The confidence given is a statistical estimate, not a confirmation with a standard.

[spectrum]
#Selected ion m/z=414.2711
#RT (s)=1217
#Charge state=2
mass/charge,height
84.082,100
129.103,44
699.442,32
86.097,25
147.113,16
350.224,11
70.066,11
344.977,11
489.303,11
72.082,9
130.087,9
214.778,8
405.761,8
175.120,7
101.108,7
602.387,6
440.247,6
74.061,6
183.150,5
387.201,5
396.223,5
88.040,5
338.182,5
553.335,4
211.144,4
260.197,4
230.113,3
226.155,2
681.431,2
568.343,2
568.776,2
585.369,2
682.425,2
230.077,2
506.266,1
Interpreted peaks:
mz,ion
70.066,imm. P
74.061,imm. T
84.082,imm. K-NH3
86.097,imm. L/I
101.108,a1+
129.103,y1-H2O+
130.087,y1-NH3+
147.113,y1+
226.155,b2+
260.197,y2+
350.224,y6++
405.761,parent-NH3++
440.247,internal-PITQ
489.303,y4+
553.335,internal-PITQL
568.343,b5+
602.387,y5+
681.431,b6+
699.442,y6+
Best match: KPITQLK
Match probability: 98%
Molecular formula: C38H70N10O10
Matched intensity: 80%
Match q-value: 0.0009
Neutral mass: 826.528 Da

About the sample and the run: Taxonomy: Plasmodium falciparum 3D7. Sample details: strain: 3D7. Cleaved with trypsin. Acquisition: HCD on Q Exactive HF-X.